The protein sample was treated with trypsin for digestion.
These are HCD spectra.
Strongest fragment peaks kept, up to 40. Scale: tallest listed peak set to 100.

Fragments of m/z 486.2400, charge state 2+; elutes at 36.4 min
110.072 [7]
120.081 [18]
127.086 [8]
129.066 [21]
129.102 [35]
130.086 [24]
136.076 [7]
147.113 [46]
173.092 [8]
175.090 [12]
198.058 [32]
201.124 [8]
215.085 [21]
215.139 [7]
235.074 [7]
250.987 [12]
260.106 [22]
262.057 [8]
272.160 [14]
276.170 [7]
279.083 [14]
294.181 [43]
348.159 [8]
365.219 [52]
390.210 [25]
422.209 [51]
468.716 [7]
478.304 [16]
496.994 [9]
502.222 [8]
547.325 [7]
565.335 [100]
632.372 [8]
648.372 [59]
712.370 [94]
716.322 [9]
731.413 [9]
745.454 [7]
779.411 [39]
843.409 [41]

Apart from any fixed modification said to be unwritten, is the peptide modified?
Yes, list oxidation on M4.

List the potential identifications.
1. GAMM[+15.9949]SIAFK - 0.99

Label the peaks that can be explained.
{"Imm-F": 120.081, "b2+": 129.066, "y1-H2O+": 129.102, "y1-NH3+": 130.086, "y1+": 147.113, "internal SI": 201.124, "internal M[+15.9949]S": 235.074, "b3+": 260.106, "internal SIA": 272.160, "y2-H2O+": 276.170, "internal MM[+15.9949]": 279.083, "y2+": 294.181, "internal M[+15.9949]SI": 348.159, "y3+": 365.219, "y7-CH4SO++": 390.210, "y7++": 422.209, "y4+": 478.304, "y5-H2O+": 547.325, "y5+": 565.335, "y6-CH4SO+": 648.372, "y6+": 712.370, "y7-CH4SO+": 779.411, "y7+": 843.409}